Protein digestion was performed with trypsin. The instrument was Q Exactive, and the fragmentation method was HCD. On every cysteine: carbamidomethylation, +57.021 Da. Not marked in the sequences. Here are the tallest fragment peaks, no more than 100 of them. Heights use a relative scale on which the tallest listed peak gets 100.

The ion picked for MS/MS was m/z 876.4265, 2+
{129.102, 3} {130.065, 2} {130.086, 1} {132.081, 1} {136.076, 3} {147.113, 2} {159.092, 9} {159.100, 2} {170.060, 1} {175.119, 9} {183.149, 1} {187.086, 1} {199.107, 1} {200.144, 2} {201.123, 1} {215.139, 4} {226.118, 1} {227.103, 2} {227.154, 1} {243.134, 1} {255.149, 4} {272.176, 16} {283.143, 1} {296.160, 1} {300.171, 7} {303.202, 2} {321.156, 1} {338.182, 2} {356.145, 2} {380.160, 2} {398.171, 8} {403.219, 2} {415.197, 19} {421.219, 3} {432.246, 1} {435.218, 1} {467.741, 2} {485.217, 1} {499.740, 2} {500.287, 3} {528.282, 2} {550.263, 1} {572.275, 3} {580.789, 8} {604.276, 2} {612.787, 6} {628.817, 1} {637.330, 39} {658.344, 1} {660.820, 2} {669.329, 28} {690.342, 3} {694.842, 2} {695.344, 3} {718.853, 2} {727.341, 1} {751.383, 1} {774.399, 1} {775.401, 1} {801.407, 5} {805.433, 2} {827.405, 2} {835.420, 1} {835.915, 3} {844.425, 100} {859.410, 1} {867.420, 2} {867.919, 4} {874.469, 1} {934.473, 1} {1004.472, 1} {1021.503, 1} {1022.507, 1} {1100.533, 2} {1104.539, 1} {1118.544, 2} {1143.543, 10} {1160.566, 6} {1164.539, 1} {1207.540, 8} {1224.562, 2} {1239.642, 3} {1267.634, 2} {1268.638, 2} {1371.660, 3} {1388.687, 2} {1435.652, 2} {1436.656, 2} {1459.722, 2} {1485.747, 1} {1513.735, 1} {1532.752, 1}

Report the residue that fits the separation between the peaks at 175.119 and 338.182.
The observed gap, 163.063, agrees with the residue mass of tyrosine (Y), 163.063.

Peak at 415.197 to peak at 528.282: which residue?
For a gap of 113.085, the match is leucine or isoleucine (L/I), with residue mass 113.084.

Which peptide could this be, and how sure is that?
WIDIPEEVREM[+15.9949]YR
Reliability: 99%

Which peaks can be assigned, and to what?
136.08 -> Imm-Y, 159.09 -> Imm-W, 175.12 -> y1+, 272.18 -> a2+, 300.17 -> b2+, 321.16 -> y2-NH3+, 338.18 -> y2+, 356.15 -> int PEE, 403.22 -> y6-CH4SO++, 415.20 -> b3+, 421.22 -> y3-CH4SO+, 435.22 -> y6++, 467.74 -> y7-CH4SO++, 485.22 -> y3+, 499.74 -> y7++, 500.29 -> a4+, 528.28 -> b4+, 550.26 -> y4-CH4SO+, 580.79 -> y9-CH4SO++, 604.28 -> y9-NH3++, 612.79 -> y9++, 637.33 -> y10-CH4SO++, 660.82 -> y10-NH3++, 669.33 -> y10++, 805.43 -> y6-CH4SO+, 844.43 -> p-CH4SO++, 867.42 -> p-H2O++, 867.92 -> p-NH3++, 934.47 -> y7-CH4SO+, 1160.57 -> y9-CH4SO+, 1207.54 -> y9-NH3+, 1224.56 -> y9+, 1239.64 -> a10+, 1267.63 -> b10+, 1268.64 -> b10+ iso1, 1388.69 -> y11-CH4SO+, 1435.65 -> y11-NH3+, 1436.66 -> y11-NH3+ iso1, 1513.74 -> b12-CH4SO+

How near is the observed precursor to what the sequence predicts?
Expected m/z 876.4247; deviation +2.0 ppm.

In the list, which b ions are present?
b2, b3, b4 and b10.

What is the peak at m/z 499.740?
What appears at m/z 499.740 is y7++, namely the last 7 residues (EVREMYR), charge 2+.

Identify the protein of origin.
Tryptophan synthase beta chain (trpB, A3DER4, Acetivibrio thermocellus), residues 66 to 78.